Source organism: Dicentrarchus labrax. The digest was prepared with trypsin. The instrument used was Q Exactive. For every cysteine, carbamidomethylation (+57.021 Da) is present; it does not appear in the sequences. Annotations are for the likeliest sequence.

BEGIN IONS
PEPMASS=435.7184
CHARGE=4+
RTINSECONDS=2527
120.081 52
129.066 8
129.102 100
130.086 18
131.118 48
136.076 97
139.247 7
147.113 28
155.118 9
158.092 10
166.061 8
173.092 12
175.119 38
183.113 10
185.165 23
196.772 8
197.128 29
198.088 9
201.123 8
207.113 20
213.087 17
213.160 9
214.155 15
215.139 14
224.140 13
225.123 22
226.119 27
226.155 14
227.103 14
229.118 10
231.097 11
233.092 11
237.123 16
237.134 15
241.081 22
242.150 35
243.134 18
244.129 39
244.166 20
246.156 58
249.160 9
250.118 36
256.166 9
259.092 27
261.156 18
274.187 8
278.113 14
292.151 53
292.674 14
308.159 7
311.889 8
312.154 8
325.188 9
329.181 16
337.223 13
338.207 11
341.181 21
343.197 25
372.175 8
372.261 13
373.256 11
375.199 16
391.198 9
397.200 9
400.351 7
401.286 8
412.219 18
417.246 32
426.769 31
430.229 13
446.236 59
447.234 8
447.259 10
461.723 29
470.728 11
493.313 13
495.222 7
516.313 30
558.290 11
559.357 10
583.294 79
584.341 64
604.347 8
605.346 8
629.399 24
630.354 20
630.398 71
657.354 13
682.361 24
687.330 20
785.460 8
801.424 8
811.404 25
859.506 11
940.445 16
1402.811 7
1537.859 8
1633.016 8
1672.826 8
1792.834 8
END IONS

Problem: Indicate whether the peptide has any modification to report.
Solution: No.

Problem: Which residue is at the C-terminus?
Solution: Arginine [R].

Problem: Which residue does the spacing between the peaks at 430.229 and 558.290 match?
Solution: The residue mass of glutamine (Q) is 128.059, which matches the gap of 128.061.

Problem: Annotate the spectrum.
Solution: {"175.119": "y1 +R", "246.156": "y2 +A", "375.199": "y3 +E", "446.236": "y4 +A", "583.294": "y5 +H", "292.151": "y5(2+)", "682.361": "y6 +V", "811.404": "y7 +E", "940.445": "y8 +E", "470.728": "y8(2+)", "244.129": "b2 +KD", "343.197": "b3 +V", "430.229": "b4 +S", "558.290": "b5 +Q", "687.330": "b6 +E", "158.092": "y1-NH3", "397.200": "y7-H2O(2+)", "461.723": "y8-H2O(2+)", "226.119": "b2-H2O", "227.103": "b2-NH3", "325.188": "b3-H2O", "412.219": "b4-H2O", "372.175": "ELE internal", "495.222": "EEVH internal"}

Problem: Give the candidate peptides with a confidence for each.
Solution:
1. KDVSQELEEVHAEAR (prob. 99%)

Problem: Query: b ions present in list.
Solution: b2, b3, b4, b5 and b6.